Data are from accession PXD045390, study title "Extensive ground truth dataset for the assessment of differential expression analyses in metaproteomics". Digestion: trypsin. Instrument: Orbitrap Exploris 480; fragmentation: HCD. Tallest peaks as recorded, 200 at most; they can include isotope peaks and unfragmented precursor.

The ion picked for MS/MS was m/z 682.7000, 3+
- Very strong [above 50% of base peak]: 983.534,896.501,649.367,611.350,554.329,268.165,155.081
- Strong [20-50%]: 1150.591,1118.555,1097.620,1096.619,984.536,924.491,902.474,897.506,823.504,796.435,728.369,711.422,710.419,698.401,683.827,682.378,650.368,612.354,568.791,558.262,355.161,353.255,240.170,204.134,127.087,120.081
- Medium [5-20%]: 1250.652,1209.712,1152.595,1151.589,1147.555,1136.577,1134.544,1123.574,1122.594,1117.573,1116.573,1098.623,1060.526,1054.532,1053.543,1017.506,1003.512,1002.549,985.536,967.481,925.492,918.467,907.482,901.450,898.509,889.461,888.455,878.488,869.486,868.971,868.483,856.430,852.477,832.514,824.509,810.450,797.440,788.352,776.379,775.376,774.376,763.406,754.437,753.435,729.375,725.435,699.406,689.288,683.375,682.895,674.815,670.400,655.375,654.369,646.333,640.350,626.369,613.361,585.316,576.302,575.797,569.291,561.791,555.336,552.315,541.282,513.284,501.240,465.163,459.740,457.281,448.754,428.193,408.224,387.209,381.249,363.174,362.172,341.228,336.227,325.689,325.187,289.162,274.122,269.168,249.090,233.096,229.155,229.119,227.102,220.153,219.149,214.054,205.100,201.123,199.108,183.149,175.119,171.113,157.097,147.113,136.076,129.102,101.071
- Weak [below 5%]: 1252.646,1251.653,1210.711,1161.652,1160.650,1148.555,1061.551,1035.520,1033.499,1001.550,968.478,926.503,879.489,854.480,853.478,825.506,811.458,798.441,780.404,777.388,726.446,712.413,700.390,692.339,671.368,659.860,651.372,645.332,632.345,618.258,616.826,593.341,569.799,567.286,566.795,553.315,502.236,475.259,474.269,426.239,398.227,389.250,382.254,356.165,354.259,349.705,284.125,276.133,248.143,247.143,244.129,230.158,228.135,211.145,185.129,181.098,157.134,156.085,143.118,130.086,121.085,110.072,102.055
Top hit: AIRPM(+15.99)LPTPEQFPYTLR
Estimated confidence: 99%
Alternatives: -
PTMs: oxidation on M5
Molecular formula: C94H148N24O25S
Mass error: +0.7 ppm
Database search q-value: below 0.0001
Observed mass: 2045.078 Da
Ions assigned:
immonium Q	101.071
immonium E	102.055
immonium F	120.081
immonium F M+1	121.085
immonium Y	136.076
a2	157.134
y1	175.119
b2	185.129
y5 2+	325.187
y5 2+ M+1	325.689
b3	341.228
b6 2+	349.705
internal-PEQ	355.161
internal-PEQ M+1	356.165
internal-PYT	362.172
y3	389.250
b7 2+	398.227
b8 2+	448.754
y4	552.315
y4 M+1	553.315
y9-H2O 2+	566.795
y9-NH3 2+	567.286
y14 3+	569.291
y9 2+	575.797
y9 2+ M+1	576.302
b5	585.316
b11-H2O 2+	616.826
y5-NH3	632.345
y5	649.367
y5 M+1	650.368
y5 M+2	651.372
b6	698.401
b6 M+1	699.406
y6	796.435
y6 M+1	797.440
y6 M+2	798.441
b8-H2O	878.488
b8-H2O M+1	879.489
b8	896.501
b8 M+1	897.506
b8 M+2	898.509
y7	924.491
y7 M+1	925.492
y7 M+2	926.503
y8-H2O	1035.520
y8	1053.543
b10	1122.594
y9	1150.591
y9 M+1	1151.589
y9 M+2	1152.595
b11	1250.652
b11 M+1	1251.653
b11 M+2	1252.646
Likely interfering peptide: GPILC(+57.02)LVGPPGVGK, charge 2, m/z 682.39; its peaks: y1 147.113, b2 155.081, y2 204.134, b3 268.165, b4 381.249, b5 541.282, y6 554.329, y7 611.350, y8 710.419, b7 753.435, b8 810.450, y9 823.504, y10 983.534, y11 1096.619, b12 1160.650